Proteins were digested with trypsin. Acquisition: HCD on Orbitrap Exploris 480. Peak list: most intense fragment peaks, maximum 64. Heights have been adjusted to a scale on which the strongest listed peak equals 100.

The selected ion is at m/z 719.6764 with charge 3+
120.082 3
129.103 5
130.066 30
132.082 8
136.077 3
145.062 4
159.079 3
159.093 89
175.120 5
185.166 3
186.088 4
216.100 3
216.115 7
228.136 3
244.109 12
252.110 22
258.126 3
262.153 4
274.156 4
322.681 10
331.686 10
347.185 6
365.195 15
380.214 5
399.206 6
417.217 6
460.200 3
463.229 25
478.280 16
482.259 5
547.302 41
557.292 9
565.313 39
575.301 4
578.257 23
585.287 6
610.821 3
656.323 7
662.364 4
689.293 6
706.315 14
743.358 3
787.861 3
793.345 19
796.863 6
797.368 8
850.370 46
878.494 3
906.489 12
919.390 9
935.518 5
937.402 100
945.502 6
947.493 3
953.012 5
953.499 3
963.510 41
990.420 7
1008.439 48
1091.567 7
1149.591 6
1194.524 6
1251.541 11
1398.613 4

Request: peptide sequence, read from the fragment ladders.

Precursor at m/z 719.6764 and 3+, hence neutral mass 2156.007 Da.

From a start of water plus a proton (19.018), the y ions read from the C-terminal end:
y1 175.120: +156.102 = R
y2 262.153: +87.033 = S
y4 463.229: +201.076 = a gap that fits N + S (order open)
y5 578.257: +115.028 = D
y6 706.315: +128.058 = Q
y7 793.345: +87.030 = S
y8 850.370: +57.025 = G
y9 937.402: +87.032 = S
y10 1008.439: +71.037 = A
y11 1194.524: +186.085 = W
y12 1251.541: +57.017 = G
y13 1398.613: +147.072 = F
Whole peptide (MH+) minus the last y ion: 758.40 = a stretch of undetermined residues

Starting from a proton (1.007), the b series reads from the N-terminus:
b2 252.110: +251.103 = a gap that fits H + N (order open)
b3 365.195: +113.085 = L/I
b4 478.280: +113.085 = L/I
b5 565.313: +87.033 = S
b6 662.364: +97.051 = P
b8 906.489: +244.125 = a gap that fits F + P, or L/I + M (order open)
b9 963.510: +57.021 = G
b10 1149.591: +186.081 = W

Given the precursor mass, the b ion at 662.364 and the y ion at 1398.613 break bonds that are 97.04 apart: P

Together the steps give {251.103}LLSPPFGWASGSQD{201.076}SR, with each open stretch written as its mass. Mass does not tell L from I, so L stands for either.

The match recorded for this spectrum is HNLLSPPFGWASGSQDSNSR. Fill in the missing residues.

251.103: HN, 251.102 by calculation
201.076: SN, 201.075 by calculation
Total: 2156.004 Da calculated, 2156.007 Da from the precursor.

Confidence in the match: 0.99
Peak labels: y1 175.120, y2 262.153, y4 463.229, y5 578.257, y6 706.315, y7 793.345, y8 850.370, y9 937.402, y10 1008.439, y11 1194.524, y12 1251.541, y13 1398.613, y15^2 796.863, b2 252.110, b3 365.195, b4 478.280, b5 565.313, b6 662.364, b6^2 331.686, b7^2 380.214, b8 906.489, b9 963.510, b9^2 482.259, b10 1149.591, b10^2 575.301, b11^2 610.821, y6-NH3 689.293, y9-H2O 919.390, y9-H2O^2 460.200, y10-H2O 990.420, y15-H2O^2 787.861, b3-H2O 347.185, b5-H2O 547.302, b5-H2O^2 274.156, b6-H2O^2 322.681, b9-H2O 945.502, a8 878.494, a9 935.518, int(SG) 145.062, int(AS) 159.079, int(SQ) 216.100, int(GW-CO) 216.115, int(NL) 228.136, int(GW) 244.109, int(WA) 258.126, int(PPFG) 399.206, int(PPFGW) 585.287, int(PPFGWA) 656.323, imm. F 120.082, imm. W 159.093, y15^2 13C 797.368